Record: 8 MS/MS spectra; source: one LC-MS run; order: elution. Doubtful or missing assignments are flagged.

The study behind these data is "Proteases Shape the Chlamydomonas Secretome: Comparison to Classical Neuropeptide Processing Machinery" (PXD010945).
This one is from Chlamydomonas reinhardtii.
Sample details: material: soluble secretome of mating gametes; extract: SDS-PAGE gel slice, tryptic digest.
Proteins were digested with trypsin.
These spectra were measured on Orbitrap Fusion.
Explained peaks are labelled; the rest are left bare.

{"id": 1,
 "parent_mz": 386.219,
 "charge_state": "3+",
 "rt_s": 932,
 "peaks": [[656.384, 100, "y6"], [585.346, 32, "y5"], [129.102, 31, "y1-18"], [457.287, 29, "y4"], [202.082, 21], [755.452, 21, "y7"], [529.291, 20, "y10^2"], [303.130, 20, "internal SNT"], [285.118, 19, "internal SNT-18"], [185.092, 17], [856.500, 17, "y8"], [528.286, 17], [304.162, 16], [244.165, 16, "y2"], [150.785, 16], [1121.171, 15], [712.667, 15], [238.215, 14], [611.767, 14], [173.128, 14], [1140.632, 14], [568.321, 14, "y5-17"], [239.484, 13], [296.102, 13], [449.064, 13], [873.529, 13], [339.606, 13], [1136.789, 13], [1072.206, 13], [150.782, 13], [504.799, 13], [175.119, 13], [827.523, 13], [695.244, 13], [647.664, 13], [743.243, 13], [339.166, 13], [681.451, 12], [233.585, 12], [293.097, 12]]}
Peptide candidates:
  VSNTVAQGRPK (99%)
Measured neutral mass: 1155.635 Da

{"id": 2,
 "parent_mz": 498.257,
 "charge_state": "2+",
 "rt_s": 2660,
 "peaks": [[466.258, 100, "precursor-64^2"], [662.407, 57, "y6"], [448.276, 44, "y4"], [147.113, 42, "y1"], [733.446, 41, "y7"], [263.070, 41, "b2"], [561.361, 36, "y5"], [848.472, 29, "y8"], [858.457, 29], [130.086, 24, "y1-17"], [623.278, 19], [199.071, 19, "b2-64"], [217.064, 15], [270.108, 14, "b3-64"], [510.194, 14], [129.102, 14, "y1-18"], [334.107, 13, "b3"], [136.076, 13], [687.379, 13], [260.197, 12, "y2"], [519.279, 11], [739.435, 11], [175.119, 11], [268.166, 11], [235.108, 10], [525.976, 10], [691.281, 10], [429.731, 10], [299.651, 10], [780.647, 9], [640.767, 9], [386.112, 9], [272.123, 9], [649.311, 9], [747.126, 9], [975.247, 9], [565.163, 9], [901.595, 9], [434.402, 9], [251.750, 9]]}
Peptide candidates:
  M(+15.99)DATLSTLK (99%)
Measured neutral mass: 994.499 Da

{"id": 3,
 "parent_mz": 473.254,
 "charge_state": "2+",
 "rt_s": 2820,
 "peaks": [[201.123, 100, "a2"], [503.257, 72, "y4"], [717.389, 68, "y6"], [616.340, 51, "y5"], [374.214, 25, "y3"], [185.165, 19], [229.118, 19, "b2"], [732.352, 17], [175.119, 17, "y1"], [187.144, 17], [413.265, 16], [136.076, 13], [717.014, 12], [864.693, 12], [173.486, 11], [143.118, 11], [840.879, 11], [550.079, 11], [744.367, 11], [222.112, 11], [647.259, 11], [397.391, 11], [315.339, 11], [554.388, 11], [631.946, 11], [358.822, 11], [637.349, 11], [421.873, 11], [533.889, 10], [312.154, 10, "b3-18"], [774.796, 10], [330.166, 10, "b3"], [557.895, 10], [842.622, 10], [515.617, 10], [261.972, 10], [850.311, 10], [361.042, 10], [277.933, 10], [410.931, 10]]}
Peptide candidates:
  DLTLEAQR (99%)
Measured neutral mass: 944.493 Da

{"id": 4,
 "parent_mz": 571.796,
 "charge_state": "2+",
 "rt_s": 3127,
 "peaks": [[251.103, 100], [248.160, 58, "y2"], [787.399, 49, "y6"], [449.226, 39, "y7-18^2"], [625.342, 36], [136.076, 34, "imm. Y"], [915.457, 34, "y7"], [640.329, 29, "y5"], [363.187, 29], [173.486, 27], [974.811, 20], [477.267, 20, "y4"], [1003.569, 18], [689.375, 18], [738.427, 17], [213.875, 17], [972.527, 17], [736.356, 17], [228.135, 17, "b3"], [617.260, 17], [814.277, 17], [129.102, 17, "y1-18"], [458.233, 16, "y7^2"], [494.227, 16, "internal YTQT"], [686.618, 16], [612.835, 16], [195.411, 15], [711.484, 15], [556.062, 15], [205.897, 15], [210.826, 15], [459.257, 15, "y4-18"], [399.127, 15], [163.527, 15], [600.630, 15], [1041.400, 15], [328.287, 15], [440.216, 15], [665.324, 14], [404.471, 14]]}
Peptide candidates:
  AGVQFYTQTK (99%)
Measured neutral mass: 1141.577 Da

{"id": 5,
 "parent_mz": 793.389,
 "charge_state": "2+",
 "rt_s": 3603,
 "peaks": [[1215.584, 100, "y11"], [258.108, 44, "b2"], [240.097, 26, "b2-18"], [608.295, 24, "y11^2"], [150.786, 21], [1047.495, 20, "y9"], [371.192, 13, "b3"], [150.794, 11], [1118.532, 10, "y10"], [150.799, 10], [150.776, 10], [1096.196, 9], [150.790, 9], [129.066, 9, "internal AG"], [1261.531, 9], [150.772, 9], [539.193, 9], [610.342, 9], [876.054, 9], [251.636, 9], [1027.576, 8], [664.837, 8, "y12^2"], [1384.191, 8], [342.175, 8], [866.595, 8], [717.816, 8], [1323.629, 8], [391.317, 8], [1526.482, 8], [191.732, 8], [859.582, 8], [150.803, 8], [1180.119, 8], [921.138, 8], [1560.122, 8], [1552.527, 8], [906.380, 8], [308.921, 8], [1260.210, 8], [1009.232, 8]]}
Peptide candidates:
  EQIPAGSEEEVEIR (90%)
Measured neutral mass: 1584.763 Da

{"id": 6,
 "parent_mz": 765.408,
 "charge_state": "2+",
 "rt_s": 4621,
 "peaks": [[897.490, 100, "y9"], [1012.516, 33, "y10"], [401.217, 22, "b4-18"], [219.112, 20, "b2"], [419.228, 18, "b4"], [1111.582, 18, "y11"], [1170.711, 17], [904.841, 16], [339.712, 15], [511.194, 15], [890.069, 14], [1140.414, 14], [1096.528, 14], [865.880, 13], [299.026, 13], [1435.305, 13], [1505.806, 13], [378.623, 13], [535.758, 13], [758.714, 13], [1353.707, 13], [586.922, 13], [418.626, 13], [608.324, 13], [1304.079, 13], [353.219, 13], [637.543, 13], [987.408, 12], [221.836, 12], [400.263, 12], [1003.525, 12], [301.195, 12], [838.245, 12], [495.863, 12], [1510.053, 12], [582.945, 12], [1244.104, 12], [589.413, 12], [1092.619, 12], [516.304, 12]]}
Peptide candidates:
  FAVTVDPGNAALAQR (90%)
Measured neutral mass: 1528.801 Da

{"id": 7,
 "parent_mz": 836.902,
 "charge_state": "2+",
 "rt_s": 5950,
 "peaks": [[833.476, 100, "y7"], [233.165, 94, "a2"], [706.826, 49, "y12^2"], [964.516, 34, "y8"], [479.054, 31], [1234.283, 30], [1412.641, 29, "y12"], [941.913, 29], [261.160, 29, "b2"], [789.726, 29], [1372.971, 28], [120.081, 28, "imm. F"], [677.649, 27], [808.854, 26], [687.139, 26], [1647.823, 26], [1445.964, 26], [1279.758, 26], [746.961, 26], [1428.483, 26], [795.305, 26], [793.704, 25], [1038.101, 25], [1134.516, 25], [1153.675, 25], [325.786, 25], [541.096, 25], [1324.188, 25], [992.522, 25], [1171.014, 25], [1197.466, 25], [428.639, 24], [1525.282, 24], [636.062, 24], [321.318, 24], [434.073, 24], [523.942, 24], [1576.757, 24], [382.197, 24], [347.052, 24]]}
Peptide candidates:
  FIM(+15.99)DGEMPEYLLAK (60%)
Measured neutral mass: 1671.789 Da

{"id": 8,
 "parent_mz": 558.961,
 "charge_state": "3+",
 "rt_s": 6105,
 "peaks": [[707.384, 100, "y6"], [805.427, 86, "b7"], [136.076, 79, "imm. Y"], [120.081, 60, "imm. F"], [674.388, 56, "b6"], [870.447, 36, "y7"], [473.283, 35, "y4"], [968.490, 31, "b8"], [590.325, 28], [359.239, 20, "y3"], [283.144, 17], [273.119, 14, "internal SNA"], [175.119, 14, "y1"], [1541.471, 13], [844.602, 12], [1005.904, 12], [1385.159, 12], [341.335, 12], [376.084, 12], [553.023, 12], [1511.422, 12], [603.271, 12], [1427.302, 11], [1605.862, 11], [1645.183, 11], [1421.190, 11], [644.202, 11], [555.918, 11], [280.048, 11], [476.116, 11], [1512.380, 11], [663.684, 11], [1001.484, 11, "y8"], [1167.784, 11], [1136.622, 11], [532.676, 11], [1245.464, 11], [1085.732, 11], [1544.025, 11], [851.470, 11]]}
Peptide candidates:
  KPLTSFMYFSNAIR (90%)
Measured neutral mass: 1673.861 Da